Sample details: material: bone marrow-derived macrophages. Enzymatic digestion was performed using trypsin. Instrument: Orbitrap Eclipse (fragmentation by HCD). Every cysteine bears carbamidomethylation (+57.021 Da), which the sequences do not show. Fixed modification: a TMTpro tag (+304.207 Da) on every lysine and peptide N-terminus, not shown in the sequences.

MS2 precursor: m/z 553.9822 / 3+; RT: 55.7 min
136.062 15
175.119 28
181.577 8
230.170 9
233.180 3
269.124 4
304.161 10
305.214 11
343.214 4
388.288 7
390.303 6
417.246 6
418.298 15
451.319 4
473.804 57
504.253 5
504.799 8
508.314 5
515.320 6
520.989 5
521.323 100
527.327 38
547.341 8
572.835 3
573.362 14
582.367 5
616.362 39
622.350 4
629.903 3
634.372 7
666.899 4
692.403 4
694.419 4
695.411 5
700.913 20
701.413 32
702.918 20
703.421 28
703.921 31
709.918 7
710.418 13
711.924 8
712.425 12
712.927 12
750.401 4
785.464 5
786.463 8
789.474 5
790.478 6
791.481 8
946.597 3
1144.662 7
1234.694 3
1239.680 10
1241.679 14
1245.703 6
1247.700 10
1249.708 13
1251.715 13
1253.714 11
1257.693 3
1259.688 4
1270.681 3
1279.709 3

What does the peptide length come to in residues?
8 residues long.

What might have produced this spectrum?
IES(ph)PKLER (0.99)

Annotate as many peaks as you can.
ion	m/z
y1	175.119
y2	304.161
y3	417.246
y5	946.597
y5++	473.804
b1	418.298
b2	547.341
b5++	622.350
y6-H3PO4++	508.314
y7-H3PO4	1144.662
y7-H3PO4++	572.835
b3-H3PO4	616.362
b5-H3PO4++	573.362
b6-H3PO4++	629.903
b7-H3PO4++	694.419
a1	390.303
parent-H3PO4+++	521.323
tag ion	305.214